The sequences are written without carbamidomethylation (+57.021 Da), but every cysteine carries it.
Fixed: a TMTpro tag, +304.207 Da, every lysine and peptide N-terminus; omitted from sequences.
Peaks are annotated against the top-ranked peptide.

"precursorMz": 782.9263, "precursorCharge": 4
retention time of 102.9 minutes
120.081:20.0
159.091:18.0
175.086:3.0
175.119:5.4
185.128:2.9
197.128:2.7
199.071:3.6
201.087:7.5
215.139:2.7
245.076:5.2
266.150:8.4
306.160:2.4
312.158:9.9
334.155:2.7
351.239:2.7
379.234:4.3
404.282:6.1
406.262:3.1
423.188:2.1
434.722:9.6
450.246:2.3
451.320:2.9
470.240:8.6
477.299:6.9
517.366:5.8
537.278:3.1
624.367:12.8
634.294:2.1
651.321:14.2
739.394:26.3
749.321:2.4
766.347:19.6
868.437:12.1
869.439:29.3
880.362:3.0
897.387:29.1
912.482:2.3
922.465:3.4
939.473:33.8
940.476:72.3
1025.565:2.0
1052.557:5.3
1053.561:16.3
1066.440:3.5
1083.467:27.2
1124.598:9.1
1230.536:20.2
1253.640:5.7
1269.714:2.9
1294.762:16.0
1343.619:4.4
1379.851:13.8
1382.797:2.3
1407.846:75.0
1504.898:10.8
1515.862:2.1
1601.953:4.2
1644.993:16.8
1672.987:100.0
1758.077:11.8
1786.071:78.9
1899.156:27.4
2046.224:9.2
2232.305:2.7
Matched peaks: [(120.081, "immonium F"), (159.091, "immonium W"), (175.119, "y1"), (185.128, "internal AI"), (266.150, "internal PPA"), (306.160, "internal FW-CO"), (334.155, "internal FW"), (379.234, "internal LPPA"), (404.282, "b1"), (450.246, "y3"), (517.366, "b2"), (537.278, "y4"), (634.294, "y5-NH3"), (651.321, "y5"), (749.321, "y6-NH3"), (766.347, "y6"), (880.362, "y7-NH3"), (897.387, "y7"), (1066.440, "y8-NH3"), (1083.467, "y8"), (1230.536, "y9"), (1294.762, "b9"), (1343.619, "y10"), (1379.851, "a10"), (1407.846, "b10"), (1504.898, "b11"), (1601.953, "b12"), (1644.993, "a13"), (1672.987, "b13"), (1758.077, "a14"), (1786.071, "b14"), (1899.156, "b15"), (2046.224, "b16"), (2232.305, "b17")]
Proposed sequence: VLPCRPPIGLPPAIIFWMDNSFQR 99%
Mods: only the fixed ones
Molecular formula: C140[13C]7H227N35[15N]2O34S2
Calculated monoisotopic mass: 3127.6788 Da
Bonds covered: 16 of 23
Neutral mass: 3127.676 Da
Residues the ladder does not order: P3-G9, F22-Q23

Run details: The origin of the sample is Rattus norvegicus. Sample conditions: material: hippocampus; time: aged (70 weeks old at start); tmt mix: ethanol gavage and water gavage rats; fraction: 17. The digest was prepared with trypsin. The data come from Q Exactive HF.